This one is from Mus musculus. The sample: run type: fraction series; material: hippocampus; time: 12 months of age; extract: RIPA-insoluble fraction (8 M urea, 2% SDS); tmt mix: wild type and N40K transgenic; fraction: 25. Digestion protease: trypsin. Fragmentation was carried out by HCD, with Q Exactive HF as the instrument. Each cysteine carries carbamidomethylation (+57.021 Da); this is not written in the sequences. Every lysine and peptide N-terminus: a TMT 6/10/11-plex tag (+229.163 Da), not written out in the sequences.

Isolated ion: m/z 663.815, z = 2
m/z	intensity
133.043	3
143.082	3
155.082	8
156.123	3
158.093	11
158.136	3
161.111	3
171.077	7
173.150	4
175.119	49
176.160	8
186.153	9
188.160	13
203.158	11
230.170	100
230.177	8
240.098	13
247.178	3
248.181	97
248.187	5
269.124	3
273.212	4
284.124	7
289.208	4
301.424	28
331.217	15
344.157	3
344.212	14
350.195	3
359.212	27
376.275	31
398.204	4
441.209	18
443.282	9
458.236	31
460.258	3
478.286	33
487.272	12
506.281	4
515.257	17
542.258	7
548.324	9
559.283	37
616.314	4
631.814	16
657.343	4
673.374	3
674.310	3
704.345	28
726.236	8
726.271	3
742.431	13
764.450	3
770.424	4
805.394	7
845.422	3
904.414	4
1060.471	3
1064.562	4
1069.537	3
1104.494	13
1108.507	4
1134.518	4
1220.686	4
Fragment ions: 158.093 y1-NH3, 175.119 y1, 230.170 tag ion, 284.124 int PGE, 331.217 a1, 344.157 y3-NH3, 359.212 b1, 441.209 y4-NH3, 458.236 y4, 478.286 a2, 506.281 b2, 542.258 y5-NH3, 559.283 y5, 631.814 prec-CH4SO(2+), 674.310 y6, 704.345 b4-CH4SO, 805.394 b5-CH4SO, 904.414 y8-CH4SO
Possible sequences: {"EFM[Oxidation]DTPGER": "99%"}
Modifications: oxidation on M3
Chemical formula: C53[13C]4H88N13[15N]O20S
Explained intensity: 49%
Backbone bonds with an ion: 6 of 8
Taxon: Mus musculus